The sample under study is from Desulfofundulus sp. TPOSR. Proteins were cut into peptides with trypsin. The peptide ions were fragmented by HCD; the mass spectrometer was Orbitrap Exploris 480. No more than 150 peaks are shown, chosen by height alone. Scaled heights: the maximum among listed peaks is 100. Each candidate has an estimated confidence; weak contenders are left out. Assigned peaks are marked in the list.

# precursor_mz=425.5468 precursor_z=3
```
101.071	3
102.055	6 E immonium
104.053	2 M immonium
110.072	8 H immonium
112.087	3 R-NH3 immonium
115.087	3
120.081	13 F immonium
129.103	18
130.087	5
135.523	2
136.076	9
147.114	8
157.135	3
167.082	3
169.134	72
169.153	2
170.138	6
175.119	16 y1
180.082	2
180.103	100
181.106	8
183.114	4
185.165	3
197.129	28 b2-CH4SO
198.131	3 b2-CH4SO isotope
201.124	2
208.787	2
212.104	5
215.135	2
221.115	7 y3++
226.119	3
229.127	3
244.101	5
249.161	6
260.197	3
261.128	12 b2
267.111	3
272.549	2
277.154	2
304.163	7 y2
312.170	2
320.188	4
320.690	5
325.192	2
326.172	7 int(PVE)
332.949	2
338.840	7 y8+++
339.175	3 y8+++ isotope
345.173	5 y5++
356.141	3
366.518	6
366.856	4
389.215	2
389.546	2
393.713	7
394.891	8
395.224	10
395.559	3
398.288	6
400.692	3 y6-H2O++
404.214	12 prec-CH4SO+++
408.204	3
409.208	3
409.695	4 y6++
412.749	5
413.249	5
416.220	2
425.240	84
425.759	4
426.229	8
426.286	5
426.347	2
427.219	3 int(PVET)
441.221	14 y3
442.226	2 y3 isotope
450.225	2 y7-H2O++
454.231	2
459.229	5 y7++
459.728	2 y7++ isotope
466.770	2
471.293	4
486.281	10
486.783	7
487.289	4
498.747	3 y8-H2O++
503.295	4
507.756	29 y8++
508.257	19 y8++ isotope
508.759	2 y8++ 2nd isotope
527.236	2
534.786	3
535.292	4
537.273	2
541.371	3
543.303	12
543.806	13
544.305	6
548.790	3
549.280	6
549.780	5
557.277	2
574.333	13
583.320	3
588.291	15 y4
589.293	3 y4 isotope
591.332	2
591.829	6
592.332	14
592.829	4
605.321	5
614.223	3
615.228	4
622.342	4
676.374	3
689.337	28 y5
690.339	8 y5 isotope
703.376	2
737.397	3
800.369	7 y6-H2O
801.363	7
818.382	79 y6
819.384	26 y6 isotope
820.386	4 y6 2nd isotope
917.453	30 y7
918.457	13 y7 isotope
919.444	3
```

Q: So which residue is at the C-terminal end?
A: R, arginine.

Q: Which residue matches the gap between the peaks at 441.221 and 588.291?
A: Observed 147.070, residue mass 147.068, matched to phenylalanine (F).

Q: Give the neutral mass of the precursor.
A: Neutral mass = 3 × (m/z − 1.00728) = 1273.619 Da.

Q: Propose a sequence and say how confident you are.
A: LM[Oxidation]PVETFHER - confident, 99%